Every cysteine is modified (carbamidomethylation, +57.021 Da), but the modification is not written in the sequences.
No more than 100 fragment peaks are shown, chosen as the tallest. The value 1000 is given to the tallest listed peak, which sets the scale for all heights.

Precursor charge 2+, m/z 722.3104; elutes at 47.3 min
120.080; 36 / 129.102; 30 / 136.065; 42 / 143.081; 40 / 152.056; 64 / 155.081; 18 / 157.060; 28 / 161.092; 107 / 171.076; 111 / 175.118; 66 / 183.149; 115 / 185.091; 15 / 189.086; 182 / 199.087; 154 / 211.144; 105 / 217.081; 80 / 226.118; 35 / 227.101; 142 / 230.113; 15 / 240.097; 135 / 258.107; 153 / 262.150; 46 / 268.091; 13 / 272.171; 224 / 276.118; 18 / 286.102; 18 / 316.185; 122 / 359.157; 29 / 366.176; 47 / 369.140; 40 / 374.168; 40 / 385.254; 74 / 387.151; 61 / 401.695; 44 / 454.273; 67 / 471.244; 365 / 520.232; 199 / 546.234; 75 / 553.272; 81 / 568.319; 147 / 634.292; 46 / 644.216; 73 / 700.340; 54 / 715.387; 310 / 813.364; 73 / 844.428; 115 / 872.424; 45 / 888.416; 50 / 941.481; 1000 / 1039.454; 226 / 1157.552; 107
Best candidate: TSSEPEFNS[+79.9663]LPR [0.99]
Calculated monoisotopic mass: 1442.6079 Da | Precursor error: -1.1 ppm | Taxon: Homo sapiens | Neutral mass: 1442.606 Da
Fragment annotation:
120.080 → immonium F
161.092 → a2
171.076 → b2-H2O
175.118 → y1
183.149 → internal LP-CO
189.086 → b2
211.144 → internal LP
217.081 → internal SE
227.101 → internal EP
258.107 → b3-H2O
272.171 → y2
276.118 → b3
374.168 → internal PEF
385.254 → y3
387.151 → b4-H2O
454.273 → y4-H3PO4
471.244 → y8-H3PO4^2
520.232 → y8^2
568.319 → y5-H3PO4
715.387 → y6-H3PO4
813.364 → y6
844.428 → y7-H3PO4
941.481 → y8-H3PO4
1039.454 → y8
1157.552 → y10-H3PO4

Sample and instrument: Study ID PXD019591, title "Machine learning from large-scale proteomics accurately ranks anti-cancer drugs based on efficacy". Sampled organism(s): Homo sapiens. Recorded for this sample: material: cancer cell line. Digestion was done with trypsin. Recorded on Q Exactive Plus.